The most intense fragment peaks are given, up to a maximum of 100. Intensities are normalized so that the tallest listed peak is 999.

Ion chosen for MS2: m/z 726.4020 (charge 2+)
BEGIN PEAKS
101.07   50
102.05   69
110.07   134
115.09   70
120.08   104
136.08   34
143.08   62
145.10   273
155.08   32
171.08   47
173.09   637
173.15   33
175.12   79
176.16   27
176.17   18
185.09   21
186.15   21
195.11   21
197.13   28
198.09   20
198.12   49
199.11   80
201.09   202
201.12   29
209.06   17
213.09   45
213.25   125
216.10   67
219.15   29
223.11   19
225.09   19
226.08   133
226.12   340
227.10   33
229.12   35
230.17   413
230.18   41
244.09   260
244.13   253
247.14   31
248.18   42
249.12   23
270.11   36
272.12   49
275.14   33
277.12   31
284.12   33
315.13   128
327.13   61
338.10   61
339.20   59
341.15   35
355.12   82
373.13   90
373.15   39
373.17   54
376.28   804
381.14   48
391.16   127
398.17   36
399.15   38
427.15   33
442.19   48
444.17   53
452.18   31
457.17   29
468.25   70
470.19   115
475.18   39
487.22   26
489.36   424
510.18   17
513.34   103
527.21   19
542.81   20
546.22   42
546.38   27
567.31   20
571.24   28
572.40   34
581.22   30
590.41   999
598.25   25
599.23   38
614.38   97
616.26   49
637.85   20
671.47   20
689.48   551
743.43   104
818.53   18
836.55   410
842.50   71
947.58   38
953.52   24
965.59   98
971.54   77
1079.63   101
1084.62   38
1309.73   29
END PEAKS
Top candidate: TAAENEFVTLK(tmt) (prob. 99%)
Elemental formula: C62[13C]4H107N14[15N]O21
Calculated mass: 1450.7870 Da
Matched intensity: 75%
Bonds covered: 9 of 10
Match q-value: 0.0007
Order not shown by the fragments: T1-A2
Fragment ions: [(590.41, "y3+"), (376.28, "y1+"), (173.09, "b2+"), (689.48, "y4+"), (489.36, "y2+"), (230.17, "cleaved tag"), (836.55, "y5+"), (226.12, "b3-H2O+"), (145.10, "a2+"), (244.09, "internal-EN"), (244.13, "b3+"), (201.09, "internal-AE"), (226.08, "internal-EN-H2O"), (315.13, "internal-AEN"), (391.16, "internal-NEF"), (470.19, "b5-NH3+"), (120.08, "Imm-F"), (1079.63, "y7+"), (965.59, "y6+"), (373.13, "internal-ENE"), (355.12, "internal-ENE-H2O"), (115.09, "internal-AA-CO"), (102.05, "Imm-E"), (216.10, "internal-EN-CO"), (143.08, "internal-AA"), (373.17, "b4+"), (444.17, "internal-AENE"), (616.26, "b6+"), (272.12, "internal-AAE"), (373.15, "internal-NEF-H2O"), (599.23, "b6-NH3+"), (947.58, "y6-H2O+"), (572.40, "y3-H2O+"), (155.08, "b2-H2O+"), (277.12, "internal-EF"), (247.14, "internal-FV"), (219.15, "internal-FV-CO"), (201.12, "internal-VT"), (487.22, "b5+"), (598.25, "b6-H2O+"), (249.12, "internal-EF-CO"), (671.47, "y4-H2O+"), (818.53, "y5-H2O+")]

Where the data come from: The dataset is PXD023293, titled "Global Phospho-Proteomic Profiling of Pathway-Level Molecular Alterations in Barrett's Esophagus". The sample material stems from Homo sapiens. Sample conditions: material: esophageal biopsy; multiplexed: Barrett's esophagus, paired adjacent normal and non-Barrett's control biopsies. For digestion, trypsin was used. Tandem mass spectra were obtained on Q Exactive HF-X. Where isotope peaks gave a fragment's charge, it was converted to its singly charged m/z.